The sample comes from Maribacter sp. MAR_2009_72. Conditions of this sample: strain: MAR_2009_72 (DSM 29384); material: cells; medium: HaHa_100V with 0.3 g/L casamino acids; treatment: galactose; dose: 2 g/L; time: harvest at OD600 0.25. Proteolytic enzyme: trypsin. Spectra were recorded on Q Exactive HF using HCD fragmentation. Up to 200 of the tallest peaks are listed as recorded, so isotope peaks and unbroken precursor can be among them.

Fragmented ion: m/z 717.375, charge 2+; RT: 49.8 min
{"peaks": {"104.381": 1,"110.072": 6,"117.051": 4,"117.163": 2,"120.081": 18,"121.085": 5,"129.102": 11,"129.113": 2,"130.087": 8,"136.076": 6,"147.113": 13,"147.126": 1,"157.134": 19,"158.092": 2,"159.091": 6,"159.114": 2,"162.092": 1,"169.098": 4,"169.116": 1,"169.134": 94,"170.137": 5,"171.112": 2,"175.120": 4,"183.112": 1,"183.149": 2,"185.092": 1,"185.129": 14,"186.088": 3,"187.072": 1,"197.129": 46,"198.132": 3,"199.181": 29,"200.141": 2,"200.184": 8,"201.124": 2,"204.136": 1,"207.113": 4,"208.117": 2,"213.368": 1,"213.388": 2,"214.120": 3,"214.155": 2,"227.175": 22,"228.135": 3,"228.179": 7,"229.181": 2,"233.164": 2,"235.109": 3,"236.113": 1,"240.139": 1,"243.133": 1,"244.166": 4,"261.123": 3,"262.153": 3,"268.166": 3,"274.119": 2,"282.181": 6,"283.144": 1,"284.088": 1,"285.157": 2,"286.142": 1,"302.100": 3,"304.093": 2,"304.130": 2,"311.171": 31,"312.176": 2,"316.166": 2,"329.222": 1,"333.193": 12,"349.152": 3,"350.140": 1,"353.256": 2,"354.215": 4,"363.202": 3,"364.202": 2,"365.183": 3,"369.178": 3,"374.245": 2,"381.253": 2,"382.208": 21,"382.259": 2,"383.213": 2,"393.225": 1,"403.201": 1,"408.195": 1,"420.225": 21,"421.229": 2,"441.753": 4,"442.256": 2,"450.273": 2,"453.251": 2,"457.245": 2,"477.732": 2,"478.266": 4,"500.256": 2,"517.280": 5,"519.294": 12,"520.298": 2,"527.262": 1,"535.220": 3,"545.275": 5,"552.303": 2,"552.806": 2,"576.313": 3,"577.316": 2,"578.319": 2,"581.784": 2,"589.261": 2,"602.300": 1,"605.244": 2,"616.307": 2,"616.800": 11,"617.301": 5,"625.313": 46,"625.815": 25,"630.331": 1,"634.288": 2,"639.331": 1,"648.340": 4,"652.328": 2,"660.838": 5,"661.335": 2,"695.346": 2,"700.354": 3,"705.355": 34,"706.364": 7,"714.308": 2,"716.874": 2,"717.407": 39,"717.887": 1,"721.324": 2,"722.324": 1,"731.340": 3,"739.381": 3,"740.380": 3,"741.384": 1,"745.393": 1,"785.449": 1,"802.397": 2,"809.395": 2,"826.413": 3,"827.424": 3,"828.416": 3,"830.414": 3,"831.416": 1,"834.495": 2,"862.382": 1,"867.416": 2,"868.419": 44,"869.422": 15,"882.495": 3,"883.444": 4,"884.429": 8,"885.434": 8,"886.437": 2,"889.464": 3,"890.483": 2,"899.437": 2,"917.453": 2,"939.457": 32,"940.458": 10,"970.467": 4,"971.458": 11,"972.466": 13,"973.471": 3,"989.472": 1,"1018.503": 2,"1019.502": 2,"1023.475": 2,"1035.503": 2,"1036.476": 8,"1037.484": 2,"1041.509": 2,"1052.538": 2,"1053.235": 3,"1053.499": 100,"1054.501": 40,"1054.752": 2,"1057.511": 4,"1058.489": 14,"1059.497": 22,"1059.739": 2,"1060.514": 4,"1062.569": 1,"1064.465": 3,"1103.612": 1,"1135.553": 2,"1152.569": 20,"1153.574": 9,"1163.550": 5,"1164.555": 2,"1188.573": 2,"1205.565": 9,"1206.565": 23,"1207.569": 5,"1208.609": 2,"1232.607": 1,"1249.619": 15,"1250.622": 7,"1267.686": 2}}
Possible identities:
- LAPVNAYGEVSWK - 99%
Elemental formula: C67H100N16O19; Matched intensity: 63%; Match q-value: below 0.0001
Fragment matches:
* 147.113 = y1+
* 333.193 = y2+
* 420.225 = y3+
* 519.294 = y4+
* 648.340 = y5+
* 705.355 = y6+
* 868.419 = y7+
* 939.457 = y8+
* 1053.499 = y9+
* 1152.569 = y10+
* 1249.619 = y11+
* 625.313 = y11++
* 660.838 = y12++
* 185.129 = b2+
* 282.181 = b3+
* 381.253 = b4+
* 129.102 = y1-H2O+
* 130.087 = y1-NH3+
* 316.166 = y2-NH3+
* 403.201 = y3-NH3+
* 630.331 = y5-H2O+
* 1036.476 = y9-NH3+
* 1135.553 = y10-NH3+
* 1232.607 = y11-NH3+
* 616.307 = y11-H2O++
* 616.800 = y11-NH3++
* 478.266 = b5-NH3+
* 157.134 = a2+
* 353.256 = a4+
* 158.092 = internal NA-CO
* 169.098 = internal AP
* 169.134 = internal PV-CO
* 186.088 = internal NA
* 187.072 = internal GE
* 197.129 = internal PV
* 207.113 = internal AY-CO
* 214.120 = internal VN
* 235.109 = internal AY
* 268.166 = internal APV
* 274.119 = internal SW
* 285.157 = internal VNA
* 286.142 = internal GEV
* 311.171 = internal PVN
* 349.152 = internal NAY
* 382.208 = internal APVN
* 545.275 = internal PVNAY
* 136.076 = Y immonium
* 159.091 = W immonium
* 170.137 = internal PV-CO M+1
* 198.132 = internal PV M+1
* 208.117 = internal AY-CO M+1
* 236.113 = internal AY M+1
* 312.176 = internal PVN M+1
* 383.213 = internal APVN M+1
* 421.229 = y3+ M+1
* 520.298 = y4+ M+1
* 617.301 = y11-NH3++ M+1
* 625.815 = y11++ M+1
* 661.335 = y12++ M+1
* 706.364 = y6+ M+1
* 869.422 = y7+ M+1
* 940.458 = y8+ M+1
* 1037.484 = y9-NH3+ M+1
* 1054.501 = y9+ M+1
* 1153.574 = y10+ M+1
* 1250.622 = y11+ M+1